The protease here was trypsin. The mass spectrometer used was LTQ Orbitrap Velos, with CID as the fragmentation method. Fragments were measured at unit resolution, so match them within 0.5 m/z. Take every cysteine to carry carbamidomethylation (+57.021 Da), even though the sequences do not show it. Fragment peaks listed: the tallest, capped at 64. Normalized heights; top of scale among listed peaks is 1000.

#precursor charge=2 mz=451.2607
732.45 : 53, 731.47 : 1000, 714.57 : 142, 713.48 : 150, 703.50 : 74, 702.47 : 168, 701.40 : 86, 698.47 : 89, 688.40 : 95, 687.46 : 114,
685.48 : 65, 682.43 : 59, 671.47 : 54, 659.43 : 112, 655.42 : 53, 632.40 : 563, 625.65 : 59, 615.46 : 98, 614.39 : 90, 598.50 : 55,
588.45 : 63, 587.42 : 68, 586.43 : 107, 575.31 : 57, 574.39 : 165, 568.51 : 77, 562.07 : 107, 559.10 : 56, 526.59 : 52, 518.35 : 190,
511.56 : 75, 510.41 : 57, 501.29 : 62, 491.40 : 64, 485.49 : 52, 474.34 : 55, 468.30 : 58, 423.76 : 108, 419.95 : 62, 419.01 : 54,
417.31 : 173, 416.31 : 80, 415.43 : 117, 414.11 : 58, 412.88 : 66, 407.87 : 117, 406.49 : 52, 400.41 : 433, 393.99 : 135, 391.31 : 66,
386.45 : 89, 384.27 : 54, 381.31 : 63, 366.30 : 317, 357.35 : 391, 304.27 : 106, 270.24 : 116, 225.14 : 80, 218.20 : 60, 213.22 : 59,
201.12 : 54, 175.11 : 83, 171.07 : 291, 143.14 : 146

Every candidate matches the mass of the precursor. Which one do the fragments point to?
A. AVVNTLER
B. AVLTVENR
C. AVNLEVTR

A, which is AVVNTLER.

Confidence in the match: 0.99
Annotated peaks:
143.14  a_2
171.07  b_2
175.11  y_1
270.24  b_3
304.27  y_2
357.35  y_6-H2O^2
366.30  y_6^2 or b_4-H2O
384.27  b_4
417.31  y_3
468.30  b_5-NH3
501.29  y_4-NH3
518.35  y_4
598.50  b_6
614.39  y_5-H2O
632.40  y_5
713.48  y_6-H2O
731.47  y_6
732.45  y_6 13C